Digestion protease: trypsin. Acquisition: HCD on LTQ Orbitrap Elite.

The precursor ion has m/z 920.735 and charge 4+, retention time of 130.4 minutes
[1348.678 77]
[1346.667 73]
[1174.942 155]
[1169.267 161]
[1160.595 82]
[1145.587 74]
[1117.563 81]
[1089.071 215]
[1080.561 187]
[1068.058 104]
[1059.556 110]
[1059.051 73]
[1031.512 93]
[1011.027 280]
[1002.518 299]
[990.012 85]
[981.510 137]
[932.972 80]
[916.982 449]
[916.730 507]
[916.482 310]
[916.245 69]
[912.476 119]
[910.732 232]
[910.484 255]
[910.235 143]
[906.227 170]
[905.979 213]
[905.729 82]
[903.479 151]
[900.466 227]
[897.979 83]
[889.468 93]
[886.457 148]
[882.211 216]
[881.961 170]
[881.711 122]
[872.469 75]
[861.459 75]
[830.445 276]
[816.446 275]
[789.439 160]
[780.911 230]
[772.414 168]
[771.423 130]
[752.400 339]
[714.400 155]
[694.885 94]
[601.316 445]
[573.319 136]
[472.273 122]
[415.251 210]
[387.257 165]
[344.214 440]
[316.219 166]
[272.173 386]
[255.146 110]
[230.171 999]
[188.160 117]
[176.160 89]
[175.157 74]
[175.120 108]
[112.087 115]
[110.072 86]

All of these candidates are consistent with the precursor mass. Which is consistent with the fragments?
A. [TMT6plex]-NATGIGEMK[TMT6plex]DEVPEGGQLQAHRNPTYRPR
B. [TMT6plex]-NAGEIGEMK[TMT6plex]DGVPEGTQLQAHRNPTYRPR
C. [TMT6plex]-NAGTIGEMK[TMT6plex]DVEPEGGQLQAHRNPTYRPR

Best fit: B
Count of matched b and y ions: 10 for A, 20 for B and 11 for C.

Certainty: confident, 99%
Peaks accounted for: {"y1 +R": 175.120, "y2 +P": 272.173, "y6": 789.439, "y7 +N": 903.479, "y15^2": 897.979, "y17^2 +PE": 1011.027, "y19^2 +GV": 1089.071, "b1 +[TMT6plex]-N": 344.214, "b2 +A": 415.251, "b3 +G": 472.273, "b4 +E": 601.316, "b5 +I": 714.400, "b6 +G": 771.423, "b7 +E": 900.466, "b8 +M": 1031.512, "b9^2 +K[TMT6plex]": 694.885, "b10^2 +D": 752.400, "b11^2 +G": 780.911, "b12^2 +V": 830.445, "b28^3": 1169.267, "y2-NH3": 255.146, "y6-NH3": 772.414, "y7-NH3": 886.457, "y15-NH3^2": 889.468, "y17-NH3^2": 1002.518, "y19-NH3^2": 1080.561, "a1": 316.219, "a2": 387.257, "a4": 573.319, "a7": 872.469, "precursor-NH3^4": 916.482, "H immonium": 110.072, "R-NH3 immonium": 112.087, "cleaved tag": 230.171, "precursor-NH3^4 isotope": 916.730, "precursor-NH3^4 2nd isotope": 916.982}